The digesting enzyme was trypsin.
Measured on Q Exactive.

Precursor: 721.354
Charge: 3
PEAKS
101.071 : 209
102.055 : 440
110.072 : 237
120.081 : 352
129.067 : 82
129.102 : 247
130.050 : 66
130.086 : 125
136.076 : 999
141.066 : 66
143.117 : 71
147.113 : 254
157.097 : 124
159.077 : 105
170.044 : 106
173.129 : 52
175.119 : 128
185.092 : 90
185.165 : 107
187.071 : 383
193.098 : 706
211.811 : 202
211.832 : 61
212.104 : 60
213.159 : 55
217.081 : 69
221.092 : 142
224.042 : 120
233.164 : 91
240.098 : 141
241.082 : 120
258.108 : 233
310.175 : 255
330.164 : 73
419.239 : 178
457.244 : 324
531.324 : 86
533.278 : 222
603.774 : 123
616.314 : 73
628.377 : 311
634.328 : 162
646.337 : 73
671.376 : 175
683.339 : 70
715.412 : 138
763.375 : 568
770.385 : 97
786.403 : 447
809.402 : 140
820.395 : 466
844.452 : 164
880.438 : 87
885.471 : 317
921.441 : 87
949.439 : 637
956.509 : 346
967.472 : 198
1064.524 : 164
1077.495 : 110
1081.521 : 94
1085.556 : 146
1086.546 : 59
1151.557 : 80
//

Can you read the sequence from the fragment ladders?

Neutral precursor mass: 2161.040 Da, from m/z 721.354 at charge 3+.

The y series goes from the C-terminus, and its starting value is water plus a proton (19.018):
y1 147.113: +128.095 = K
y2 310.175: +163.062 = Y
y3 457.244: +147.069 = F
y5 671.376: +214.132 = a gap that may be L/I + T (this step gives no order)
y6 786.403: +115.027 = D
y7 885.471: +99.068 = V
y8 956.509: +71.038 = A
y9 1085.556: +129.047 = E
From the end of the y ladder to the whole peptide (MH+): 1076.49 = a gap, not read here

The b ions, taken from the N-terminus, build up from a proton (1.007):
b? 419.239: +418.232 = a gap, not read here
b? 533.278: +114.039 = N
b? 634.328: +101.050 = T
b? 763.375: +129.047 = E
b? 820.395: +57.020 = G
b? 949.439: +129.044 = E
b? 1077.495: +128.056 = Q

From these steps alone: <gap 418.232>NTEGEQEAVD<gap 214.132>FYK.

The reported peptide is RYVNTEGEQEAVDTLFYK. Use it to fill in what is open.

RYV accounts for the 418.232 gap (calc. 418.233).
TL accounts for the 214.132 gap (calc. 214.132).
Peptide mass: 2161.033 Da (calculated).

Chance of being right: 99%
Fragment matches: immonium Q at 101.071 | immonium E at 102.055 | immonium F at 120.081 | y1-H2O at 129.102 | y1-NH3 at 130.086 | immonium Y at 136.076 | y1 at 147.113 | internal-EG-CO at 159.077 | internal-EG at 187.071 | internal-DT at 217.081 | internal-EQ-H2O at 240.098 | internal-EQ at 258.108 | y2 at 310.175 | internal-DTL at 330.164 | b3 at 419.239 | y3 at 457.244 | b4 at 533.278 | b10^2 at 603.774 | b5-H2O at 616.314 | b5 at 634.328 | y5 at 671.376 | b6 at 763.375 | y6 at 786.403 | b7 at 820.395 | y7 at 885.471 | a8 at 921.441 | b8 at 949.439 | y8 at 956.509 | b9 at 1077.495 | p^2 at 1081.521 | y9 at 1085.556